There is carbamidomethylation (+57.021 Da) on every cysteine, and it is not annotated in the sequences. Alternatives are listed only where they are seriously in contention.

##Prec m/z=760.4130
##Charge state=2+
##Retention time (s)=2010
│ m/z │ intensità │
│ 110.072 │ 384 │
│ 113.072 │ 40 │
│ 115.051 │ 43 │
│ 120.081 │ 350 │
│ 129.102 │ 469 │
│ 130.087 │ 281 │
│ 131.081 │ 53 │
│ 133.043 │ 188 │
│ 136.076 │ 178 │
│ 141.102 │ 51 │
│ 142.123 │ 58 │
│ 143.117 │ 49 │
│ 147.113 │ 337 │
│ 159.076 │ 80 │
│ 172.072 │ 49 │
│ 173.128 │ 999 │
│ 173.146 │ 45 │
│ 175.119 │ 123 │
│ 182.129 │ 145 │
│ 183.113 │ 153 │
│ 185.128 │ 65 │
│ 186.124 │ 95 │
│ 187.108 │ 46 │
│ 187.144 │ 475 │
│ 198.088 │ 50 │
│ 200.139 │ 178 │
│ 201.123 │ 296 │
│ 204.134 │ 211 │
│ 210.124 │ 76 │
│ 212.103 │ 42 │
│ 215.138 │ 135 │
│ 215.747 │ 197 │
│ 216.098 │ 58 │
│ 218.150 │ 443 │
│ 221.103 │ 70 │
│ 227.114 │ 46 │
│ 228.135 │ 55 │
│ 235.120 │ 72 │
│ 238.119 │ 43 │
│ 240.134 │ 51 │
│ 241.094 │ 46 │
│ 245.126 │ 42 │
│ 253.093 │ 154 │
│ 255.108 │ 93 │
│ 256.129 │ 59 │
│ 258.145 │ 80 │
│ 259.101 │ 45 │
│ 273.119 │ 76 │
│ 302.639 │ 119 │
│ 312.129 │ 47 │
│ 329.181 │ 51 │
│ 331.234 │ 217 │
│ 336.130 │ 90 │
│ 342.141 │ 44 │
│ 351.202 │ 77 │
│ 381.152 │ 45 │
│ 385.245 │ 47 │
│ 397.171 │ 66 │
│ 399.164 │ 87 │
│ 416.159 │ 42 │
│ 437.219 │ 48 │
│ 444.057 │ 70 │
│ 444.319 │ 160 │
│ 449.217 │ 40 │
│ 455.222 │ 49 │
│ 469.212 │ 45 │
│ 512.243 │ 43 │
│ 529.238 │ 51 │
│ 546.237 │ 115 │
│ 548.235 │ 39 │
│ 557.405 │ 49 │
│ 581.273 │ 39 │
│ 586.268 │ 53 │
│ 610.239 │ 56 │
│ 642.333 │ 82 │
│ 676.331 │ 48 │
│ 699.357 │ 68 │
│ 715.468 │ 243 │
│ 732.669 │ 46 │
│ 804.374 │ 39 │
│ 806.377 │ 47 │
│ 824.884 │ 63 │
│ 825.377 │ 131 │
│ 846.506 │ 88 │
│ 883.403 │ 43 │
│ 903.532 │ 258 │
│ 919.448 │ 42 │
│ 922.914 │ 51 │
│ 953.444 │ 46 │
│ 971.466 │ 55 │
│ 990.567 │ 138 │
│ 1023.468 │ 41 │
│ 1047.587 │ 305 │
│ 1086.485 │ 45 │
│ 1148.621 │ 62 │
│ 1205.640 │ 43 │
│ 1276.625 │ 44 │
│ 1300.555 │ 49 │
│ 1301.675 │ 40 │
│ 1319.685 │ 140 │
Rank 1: SLGGGTGSGMGTLLIAK, 99%
PTMs: none
Calculated mass: 1518.8076 Da
Precursor mass error: +2.5 ppm
Species: Echinococcus multilocularis
Measured neutral mass: 1518.811 Da
Stretches of unproven order: S1-L2, G11-T12
Ion assignments: 129.102 (y1-H2O) | 130.087 (y1-NH3) | 147.113 (y1) | 172.072 (int(GGG)) | 173.128 (a2) | 183.113 (b2-H2O) | 198.088 (int(GGT-H2O)) | 200.139 (y2-H2O) | 201.123 (b2) | 216.098 (int(GGT)) | 218.150 (y2) | 228.135 (int(LGG)) | 240.134 (b3-H2O) | 258.145 (b3) | 273.119 (int(GGGT)) | 331.234 (y3) | 385.245 (int(GTLL)) | 444.319 (y4) | 455.222 (b6-H2O) | 512.243 (b7-H2O) | 557.405 (y5) | 715.468 (y7) | 846.506 (y8) | 903.532 (y9) | 990.567 (y10) | 1047.587 (y11) | 1148.621 (y12) | 1205.640 (y13) | 1301.675 (y15-H2O) | 1319.685 (y15)

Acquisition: Source species: Echinococcus multilocularis. The sample: material: metacestode vesicle tissue; method: nanoLC C18, Q Exactive, data-dependent label-free. Proteins were cut into peptides with trypsin. Fragment ions were generated by HCD.